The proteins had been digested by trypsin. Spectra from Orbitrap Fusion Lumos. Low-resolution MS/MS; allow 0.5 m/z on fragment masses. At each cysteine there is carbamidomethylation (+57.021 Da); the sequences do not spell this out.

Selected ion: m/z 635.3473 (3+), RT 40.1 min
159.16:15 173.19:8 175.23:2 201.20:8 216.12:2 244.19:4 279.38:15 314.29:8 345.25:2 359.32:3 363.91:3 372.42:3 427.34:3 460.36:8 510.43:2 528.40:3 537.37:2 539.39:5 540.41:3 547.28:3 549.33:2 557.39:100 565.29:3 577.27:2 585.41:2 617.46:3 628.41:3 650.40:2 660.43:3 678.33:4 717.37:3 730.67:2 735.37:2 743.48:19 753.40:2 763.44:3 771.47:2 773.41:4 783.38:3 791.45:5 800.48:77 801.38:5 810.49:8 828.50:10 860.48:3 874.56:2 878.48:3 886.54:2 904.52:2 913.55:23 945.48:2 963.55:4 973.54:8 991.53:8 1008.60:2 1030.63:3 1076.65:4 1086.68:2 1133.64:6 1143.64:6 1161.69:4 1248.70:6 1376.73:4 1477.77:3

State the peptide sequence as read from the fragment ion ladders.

The precursor m/z of 635.3473 at charge 3+ translates to a neutral mass of 1903.020 Da.

Start at 19.018 (water plus a proton) and follow the y series from the C-terminus:
y1 175.23: +156.21 = R
y3 359.32: +184.09 = maybe A + L/I, or P + S; order not shown
y4 460.36: +101.04 = T
y5 557.39: +97.03 = P
y6 743.48: +186.09 = W
y7 800.48: +57.00 = G
y8 913.55: +113.07 = L/I
y9 1076.65: +163.10 = Y
y10 1133.64: +56.99 = G
y11 1248.70: +115.06 = D
y ion 1376.73: +128.03 = maybe K/Q, or A + G; order not shown
y ion 1477.77: +101.04 = T
The last y ion falls 426.26 short of MH+, which corresponds to a gap (residues unknown)

b series read N-terminus first; origin at a proton (1.007):
b2 201.20: +200.19 = maybe A + E, or L/I + S, or T + V; order not shown
b3 314.29: +113.09 = L/I
b4 427.34: +113.05 = L/I
b5 528.40: +101.06 = T
b6 585.41: +57.01 = G
b ion 771.47: +186.06 = maybe W, or A + D, or E + G, or S + V; order not shown
b ion 828.50: +57.03 = G
b ion 991.53: +163.03 = Y
b ion 1161.69: +170.16 = maybe A + V, or G + L/I; order not shown

b 585.41 plus y 1248.70 differs from the neutral mass plus two protons by 70.92 = A

From these steps alone: [200.19]LLTGADGYLGWPT[184.09]R. L = Leu or Ile.

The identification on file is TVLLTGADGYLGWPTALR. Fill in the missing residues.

The gap of 200.19 is TV, calculated 200.116.
The gap of 184.09 is AL, calculated 184.121.
Peptide mass: 1903.020 Da (calculated).

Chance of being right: 99%
Fragment assignments: 175.23 = y1, 359.32 = y3, 460.36 = y4, 557.39 = y5, 279.38 = y5^2+, 743.48 = y6, 372.42 = y6^2+, 800.48 = y7, 913.55 = y8, 1076.65 = y9, 1133.64 = y10, 1248.70 = y11, 660.43 = y12^2+, 1376.73 = y13, 1477.77 = y14, 201.20 = b2, 314.29 = b3, 427.34 = b4, 528.40 = b5, 585.41 = b6, 771.47 = b8, 828.50 = b9, 991.53 = b10, 1161.69 = b12, 773.41 = b15^2+, 510.43 = b5-H2O, 753.40 = b8-H2O, 810.49 = b9-H2O, 973.54 = b10-H2O, 1086.68 = b11-H2O, 1143.64 = b12-H2O, 173.19 = a2, 628.41 = a7, 159.16 = imm(W), 801.38 = y7 isotope